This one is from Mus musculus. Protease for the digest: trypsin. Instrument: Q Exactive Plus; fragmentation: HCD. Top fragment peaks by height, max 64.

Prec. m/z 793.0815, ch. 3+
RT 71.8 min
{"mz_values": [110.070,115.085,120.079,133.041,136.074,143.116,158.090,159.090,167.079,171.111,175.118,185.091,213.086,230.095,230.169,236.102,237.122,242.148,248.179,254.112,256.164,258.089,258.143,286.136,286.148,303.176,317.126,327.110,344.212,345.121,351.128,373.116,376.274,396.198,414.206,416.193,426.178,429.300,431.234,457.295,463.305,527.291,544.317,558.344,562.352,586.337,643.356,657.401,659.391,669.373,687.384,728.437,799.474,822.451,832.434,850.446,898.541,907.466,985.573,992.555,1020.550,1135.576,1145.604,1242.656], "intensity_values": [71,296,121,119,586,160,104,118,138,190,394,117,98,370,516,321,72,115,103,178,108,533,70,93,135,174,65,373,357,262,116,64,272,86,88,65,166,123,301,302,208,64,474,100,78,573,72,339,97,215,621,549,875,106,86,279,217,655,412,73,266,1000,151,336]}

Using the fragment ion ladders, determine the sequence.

Precursor: m/z 793.0815; charge: 3+; neutral mass: 2376.223 Da.

y ions, from the C-terminus, starting at water plus a proton (19.018):
y1 175.118: +156.100 = R
y2 303.176: +128.058 = Q
y3 431.234: +128.058 = Q
y4 544.317: +113.083 = L/I
y5 657.401: +113.084 = L/I
y6 728.437: +71.036 = A
y7 799.474: +71.037 = A
y8 898.541: +99.067 = V
y9 985.573: +87.032 = S
y10 1145.604: +160.031 = C(+57.02)
y11 1242.656: +97.052 = P
From the final y ion to the whole peptide (MH+): 1134.57 = an open gap

b series, N-terminal residue first, counted from a proton (1.007):
b1 344.212: +343.205 = N with the terminal +229.16
b2 457.295: +113.083 = L/I
b3 586.337: +129.042 = E
b4 687.384: +101.047 = T
b5 850.446: +163.062 = Y
b6 907.466: +57.020 = G
b7 1020.550: +113.084 = L/I
b8 1135.576: +115.026 = D

The match is the peptide (+229.16)-NLETYGLDPC(+57.02)SVAAILQQR. Its calculated mass is 2376.231 Da. Telling L from I takes more than these masses.

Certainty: 0.99
Assignments:
Imm-C(cam): 133.041
Imm-Y: 136.074
int(GL-CO): 143.116
y1-NH3: 158.090
int(GL): 171.111
y1: 175.118
int(DP-CO): 185.091
int(DP): 213.086
int(PC(+57.02)-CO): 230.095
tag ion: 230.169
int(LQ): 242.148
int(AAI): 256.164
int(PC(+57.02)): 258.089
int(SVA): 258.143
int(GLD): 286.136
y2-NH3: 286.148
y2: 303.176
int(PC(+57.02)S-H2O): 327.110
b1: 344.212
int(PC(+57.02)S): 345.121
int(DPC(+57.02)): 373.116
y3-NH3: 414.206
a2: 429.300
y3: 431.234
b2: 457.295
y4-NH3: 527.291
y4: 544.317
a3: 558.344
b3: 586.337
y5: 657.401
a4: 659.391
b4-H2O: 669.373
b4: 687.384
y6: 728.437
y7: 799.474
a5: 822.451
b5-H2O: 832.434
b5: 850.446
y8: 898.541
b6: 907.466
y9: 985.573
a7: 992.555
b7: 1020.550
b8: 1135.576
y10: 1145.604
y11: 1242.656